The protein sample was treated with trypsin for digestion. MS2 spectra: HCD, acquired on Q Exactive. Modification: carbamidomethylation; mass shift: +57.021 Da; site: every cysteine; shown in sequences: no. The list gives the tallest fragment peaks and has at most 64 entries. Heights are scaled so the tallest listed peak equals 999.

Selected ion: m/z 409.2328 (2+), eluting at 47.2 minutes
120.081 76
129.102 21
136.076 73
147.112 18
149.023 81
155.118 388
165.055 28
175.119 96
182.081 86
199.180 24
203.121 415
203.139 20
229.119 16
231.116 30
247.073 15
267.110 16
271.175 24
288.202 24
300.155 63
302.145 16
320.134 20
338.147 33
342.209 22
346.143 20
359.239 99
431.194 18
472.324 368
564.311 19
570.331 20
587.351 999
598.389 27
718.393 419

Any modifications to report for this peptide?
The answer is no.

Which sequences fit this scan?
VMDLAIR, probability 99%

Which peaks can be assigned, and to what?
175.12 [y1], 203.12 [a2], 229.12 [DL internal], 231.12 [b2], 247.07 [MD internal], 271.18 [y2-17], 288.20 [y2], 300.16 [DLA internal], 342.21 [y3-17], 346.14 [b3], 359.24 [y3], 431.19 [MDLA internal], 472.32 [y4], 587.35 [y5], 718.39 [y6]

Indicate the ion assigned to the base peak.
For m/z 587.351, the assignment is y5: the last 5 residues (DLAIR), charge 1+.

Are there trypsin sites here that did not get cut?
No missed cleavages.